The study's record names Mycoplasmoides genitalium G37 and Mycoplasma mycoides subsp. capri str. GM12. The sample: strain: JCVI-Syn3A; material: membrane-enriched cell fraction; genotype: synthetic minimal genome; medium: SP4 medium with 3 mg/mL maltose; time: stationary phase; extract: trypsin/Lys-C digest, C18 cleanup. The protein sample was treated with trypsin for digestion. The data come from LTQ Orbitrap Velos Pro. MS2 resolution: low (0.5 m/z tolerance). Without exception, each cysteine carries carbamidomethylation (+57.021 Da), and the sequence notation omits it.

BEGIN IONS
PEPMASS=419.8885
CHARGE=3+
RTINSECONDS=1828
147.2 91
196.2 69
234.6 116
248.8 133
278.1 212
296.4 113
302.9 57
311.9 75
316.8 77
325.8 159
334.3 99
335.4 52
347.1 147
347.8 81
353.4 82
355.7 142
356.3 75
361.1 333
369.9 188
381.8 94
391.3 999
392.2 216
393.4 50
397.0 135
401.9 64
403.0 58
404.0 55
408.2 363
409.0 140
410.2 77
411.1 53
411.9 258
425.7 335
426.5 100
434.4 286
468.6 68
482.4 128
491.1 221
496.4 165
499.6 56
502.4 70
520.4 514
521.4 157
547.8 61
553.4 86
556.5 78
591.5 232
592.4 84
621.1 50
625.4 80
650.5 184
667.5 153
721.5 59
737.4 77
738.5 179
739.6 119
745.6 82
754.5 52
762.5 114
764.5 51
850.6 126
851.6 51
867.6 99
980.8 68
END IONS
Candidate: ELADYFKPFK
Probability: 90%
Modifications: none; Elemental formula: C62H88N12O16; Mass error: -0.4 ppm; Cleavages seen: 2 of 9; Precursor neutral mass: 1256.644 Da; Termini: one end was not made by the enzyme; Residues whose order the peaks leave open: E1-K7, P8-F9
Assignments:
mz,ion
147.2,y1
391.3,y3
196.2,y3^2
867.6,b7
434.4,b7^2
361.1,b6-H2O^2
425.7,b7-H2O^2 or b7-NH3^2
392.2,y3 M+1